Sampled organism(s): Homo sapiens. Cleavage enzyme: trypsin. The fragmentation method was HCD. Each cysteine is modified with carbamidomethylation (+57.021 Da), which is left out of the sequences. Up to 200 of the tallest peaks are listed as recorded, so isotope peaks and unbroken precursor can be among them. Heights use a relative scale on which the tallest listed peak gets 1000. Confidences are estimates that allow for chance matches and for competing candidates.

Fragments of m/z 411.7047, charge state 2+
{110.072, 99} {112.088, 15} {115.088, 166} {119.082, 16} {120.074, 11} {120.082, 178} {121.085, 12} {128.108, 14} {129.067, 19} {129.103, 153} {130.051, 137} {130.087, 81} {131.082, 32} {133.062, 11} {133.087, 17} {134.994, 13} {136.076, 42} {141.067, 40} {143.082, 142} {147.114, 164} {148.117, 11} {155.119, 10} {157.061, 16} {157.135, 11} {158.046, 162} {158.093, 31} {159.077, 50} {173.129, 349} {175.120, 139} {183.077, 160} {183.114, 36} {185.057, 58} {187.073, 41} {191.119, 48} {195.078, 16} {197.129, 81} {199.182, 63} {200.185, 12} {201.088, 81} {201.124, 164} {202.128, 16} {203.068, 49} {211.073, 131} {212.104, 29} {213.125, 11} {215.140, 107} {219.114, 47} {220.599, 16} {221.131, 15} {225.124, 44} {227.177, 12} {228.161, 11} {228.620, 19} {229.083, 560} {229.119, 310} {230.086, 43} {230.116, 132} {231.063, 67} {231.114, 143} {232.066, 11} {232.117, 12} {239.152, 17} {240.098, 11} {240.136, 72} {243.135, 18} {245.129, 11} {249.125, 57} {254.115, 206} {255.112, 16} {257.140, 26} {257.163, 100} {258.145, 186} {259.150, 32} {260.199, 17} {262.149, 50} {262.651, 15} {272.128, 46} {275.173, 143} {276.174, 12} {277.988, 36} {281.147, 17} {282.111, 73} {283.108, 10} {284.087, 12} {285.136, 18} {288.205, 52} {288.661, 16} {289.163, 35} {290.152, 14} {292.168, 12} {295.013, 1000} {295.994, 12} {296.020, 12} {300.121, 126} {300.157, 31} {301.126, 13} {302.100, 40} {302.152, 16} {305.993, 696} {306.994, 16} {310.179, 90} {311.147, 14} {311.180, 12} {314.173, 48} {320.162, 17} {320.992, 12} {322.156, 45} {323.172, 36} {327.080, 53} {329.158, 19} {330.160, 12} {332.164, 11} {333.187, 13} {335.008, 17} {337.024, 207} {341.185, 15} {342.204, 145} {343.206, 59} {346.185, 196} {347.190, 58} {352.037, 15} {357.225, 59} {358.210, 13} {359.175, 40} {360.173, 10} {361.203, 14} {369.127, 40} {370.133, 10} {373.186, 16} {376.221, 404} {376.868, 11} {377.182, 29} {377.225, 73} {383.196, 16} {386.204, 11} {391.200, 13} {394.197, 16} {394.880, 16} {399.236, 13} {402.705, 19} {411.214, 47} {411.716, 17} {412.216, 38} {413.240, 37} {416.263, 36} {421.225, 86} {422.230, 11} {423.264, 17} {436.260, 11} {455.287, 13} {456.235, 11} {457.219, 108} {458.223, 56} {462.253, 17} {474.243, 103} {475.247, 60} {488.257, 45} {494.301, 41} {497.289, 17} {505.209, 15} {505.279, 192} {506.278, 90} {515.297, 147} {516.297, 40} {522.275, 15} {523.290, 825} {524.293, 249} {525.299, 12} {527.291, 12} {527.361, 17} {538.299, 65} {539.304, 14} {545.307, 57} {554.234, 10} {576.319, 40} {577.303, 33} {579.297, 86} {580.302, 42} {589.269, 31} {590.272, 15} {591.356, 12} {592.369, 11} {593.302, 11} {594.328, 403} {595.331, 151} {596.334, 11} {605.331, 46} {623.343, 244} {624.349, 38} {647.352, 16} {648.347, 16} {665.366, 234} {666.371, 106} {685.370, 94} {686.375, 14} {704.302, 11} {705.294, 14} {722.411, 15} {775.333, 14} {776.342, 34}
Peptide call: (+42.01)-DAAFTQK
Estimated probability: 0.99
Other candidates: none found
Precursor error: +3.5 ppm | Protein: Complexin-4 (CPLX4, Q7Z7G2) | Residues: 60-66 | Taxon: Homo sapiens | Observed mass: 821.395 Da | Stretches of unproven order: none
What each peak is:
ion	m/z
F immonium	120.082
F immonium 13C	121.085
y1-H2O	129.103
a1	130.051
y1-NH3	130.087
y1	147.114
y1 13C	148.117
b1	158.046
a2	201.088
b2-H2O	211.073
b2	229.083
b2 13C	230.086
y2-H2O	257.163
y2-NH3	258.145
y2-NH3 13C	259.150
y4^2	262.149
y4^2 13C	262.651
a3	272.128
y2	275.173
y2 13C	276.174
b3-H2O	282.111
y5-H2O^2	288.661
AAF internal	290.152
b3	300.121
b3 13C	301.126
AFT-H2O internal	302.152
AFT internal	320.162
y6^2	333.187
y3-H2O	358.210
FTQ-H2O internal	359.175
y3	376.221
FTQ internal	377.182
y3 13C	377.225
AAFT internal	391.200
y4-H2O	505.279
y4-H2O 13C	506.278
y4	523.290
y4 13C	524.293
y4 13C2	525.299
y5-H2O	576.319
y5-NH3	577.303
y5	594.328
y5 13C	595.331
y5 13C2	596.334
y6-H2O	647.352
y6	665.366
y6 13C	666.371